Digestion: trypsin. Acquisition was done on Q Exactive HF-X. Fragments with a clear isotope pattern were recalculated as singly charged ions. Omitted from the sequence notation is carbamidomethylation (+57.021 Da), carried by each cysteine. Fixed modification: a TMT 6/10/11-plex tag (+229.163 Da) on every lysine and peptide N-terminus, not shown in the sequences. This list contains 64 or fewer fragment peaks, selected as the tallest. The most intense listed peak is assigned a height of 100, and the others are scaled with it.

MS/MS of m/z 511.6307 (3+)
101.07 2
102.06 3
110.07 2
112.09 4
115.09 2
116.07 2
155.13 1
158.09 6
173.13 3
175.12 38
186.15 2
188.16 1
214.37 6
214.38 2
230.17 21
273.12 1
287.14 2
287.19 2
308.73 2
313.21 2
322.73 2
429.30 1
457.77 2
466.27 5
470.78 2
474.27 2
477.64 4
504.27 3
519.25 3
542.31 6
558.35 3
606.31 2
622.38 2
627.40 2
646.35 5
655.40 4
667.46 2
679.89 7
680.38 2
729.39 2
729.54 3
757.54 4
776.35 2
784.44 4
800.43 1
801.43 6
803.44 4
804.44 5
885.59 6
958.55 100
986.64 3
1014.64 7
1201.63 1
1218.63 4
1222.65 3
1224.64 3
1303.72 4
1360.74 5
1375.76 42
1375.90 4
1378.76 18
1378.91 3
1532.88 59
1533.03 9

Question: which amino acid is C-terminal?
Arginine, R.

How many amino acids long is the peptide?
Residue count: 9.

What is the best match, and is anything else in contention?
1. GKLQETQDR (prob. 99%)

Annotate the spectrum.
175.12 -> y1; 519.25 -> y4; 776.35 -> y6; 287.19 -> b1; 322.73 -> b2^2+; 757.54 -> b3; 885.59 -> b4; 1014.64 -> b5; 558.35 -> b6^2+; 622.38 -> b7^2+; 679.89 -> b8^2+; 158.09 -> y1-NH3; 273.12 -> y2-NH3; 729.54 -> a3; 986.64 -> a5; 1532.88 -> parent; 101.07 -> imm Q; 102.06 -> imm E; 112.09 -> imm R-NH3; 230.17 -> cleaved tag

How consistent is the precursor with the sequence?
Calculated m/z: 511.6314; error: -1.4 ppm.